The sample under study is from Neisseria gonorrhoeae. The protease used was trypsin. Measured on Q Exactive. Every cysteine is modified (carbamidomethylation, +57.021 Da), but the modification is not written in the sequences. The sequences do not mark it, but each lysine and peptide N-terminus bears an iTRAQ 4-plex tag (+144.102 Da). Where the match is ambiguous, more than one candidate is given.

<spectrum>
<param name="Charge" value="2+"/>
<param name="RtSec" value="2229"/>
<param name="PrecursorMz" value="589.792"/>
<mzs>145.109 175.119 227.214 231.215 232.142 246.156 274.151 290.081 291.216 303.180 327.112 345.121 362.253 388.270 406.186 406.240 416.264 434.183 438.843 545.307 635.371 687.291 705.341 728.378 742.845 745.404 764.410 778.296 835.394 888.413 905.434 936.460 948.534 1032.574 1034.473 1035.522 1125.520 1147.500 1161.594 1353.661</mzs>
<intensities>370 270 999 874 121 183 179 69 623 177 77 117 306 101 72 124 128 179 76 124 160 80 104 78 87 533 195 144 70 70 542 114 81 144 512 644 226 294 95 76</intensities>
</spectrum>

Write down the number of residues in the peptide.
8 amino acid residues.

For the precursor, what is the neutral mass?
(m/z − 1.00728) × 2 = 1177.569 Da.

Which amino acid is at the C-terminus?
Arginine [R].

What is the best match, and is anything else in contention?
ECPSCILR, probability 99%

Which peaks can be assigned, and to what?
145.11	cleaved tag
175.12	y1
246.16	a1
274.15	b1
327.11	CPS-H2O internal
345.12	CPS internal
406.19	a2
434.18	b2
728.38	y6-NH3
745.40	y6
778.30	b5
888.41	y7-NH3
905.43	y7
Probably mixed in: SAIECIAK, 2+, precursor 590.34. Ions: y1 291.22, b2 303.18, y2 362.25, b3 416.26, b4 545.31, y4 635.37, b5 705.34, y5 764.41, y7 948.53